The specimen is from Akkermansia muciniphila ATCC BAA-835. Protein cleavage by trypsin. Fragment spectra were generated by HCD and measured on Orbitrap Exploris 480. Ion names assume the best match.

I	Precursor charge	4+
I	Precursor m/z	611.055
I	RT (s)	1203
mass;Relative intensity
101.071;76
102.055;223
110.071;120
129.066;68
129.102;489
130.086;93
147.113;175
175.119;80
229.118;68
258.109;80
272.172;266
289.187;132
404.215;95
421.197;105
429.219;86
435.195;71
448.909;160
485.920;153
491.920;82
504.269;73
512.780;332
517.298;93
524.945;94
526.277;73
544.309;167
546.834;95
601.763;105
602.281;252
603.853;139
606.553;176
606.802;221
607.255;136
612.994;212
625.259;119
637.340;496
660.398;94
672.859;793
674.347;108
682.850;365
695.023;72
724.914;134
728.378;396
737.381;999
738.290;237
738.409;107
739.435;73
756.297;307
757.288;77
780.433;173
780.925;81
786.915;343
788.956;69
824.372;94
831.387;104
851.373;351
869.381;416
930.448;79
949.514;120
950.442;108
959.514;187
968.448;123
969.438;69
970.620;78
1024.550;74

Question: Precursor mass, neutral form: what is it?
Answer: 2440.191 Da, i.e. (m/z − 1.00728) × 4.

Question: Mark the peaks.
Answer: 147.113 (y(1) +K), 289.187 (y(3) +AA), 404.215 (y(4) +D), 517.298 (y(5) +I), 959.514 (y(9)), 544.309 (y(10)^2+ +K), 637.340 (y(12)^2+ +GE), 672.859 (y(13)^2+ +A), 448.909 (y(13)^3+), 737.381 (y(14)^2+ +E), 491.920 (y(14)^3+), 786.915 (y(15)^2+ +V), 524.945 (y(15)^3+), 695.023 (y(19)^3+), 258.109 (b(2) +EQ), 625.259 (b(5) +THE), 756.297 (b(6) +M), 869.381 (b(7) +L), 435.195 (b(7)^2+), 968.448 (b(8) +V), 129.102 (y(1)-18), 130.086 (y(1)-17), 728.378 (y(14)-18^2+), 738.290 (b(6)-18), 851.373 (b(7)-18), 950.442 (b(8)-18), 102.055 (a(1)), 606.553 (precursor-18^4+), 606.802 (precursor-17^4+), 129.066 (int AG), 229.118 (int VE), 101.071 (imm. Q), 110.071 (imm. H)

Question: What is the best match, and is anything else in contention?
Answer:
  EQTHEMLVEAGEKGQEKIDAAK, probability 0.99

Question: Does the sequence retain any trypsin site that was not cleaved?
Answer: 2 left uncut: after K13 and K17.

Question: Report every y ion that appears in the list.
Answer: y1, y3, y4, y5, y9, y10, y12, y13, y14, y15 and y19.

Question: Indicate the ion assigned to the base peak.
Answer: Peak m/z 737.381 -> y(14)^2+: the last 14 residues (EAGEKGQEKIDAAK), charge 2+.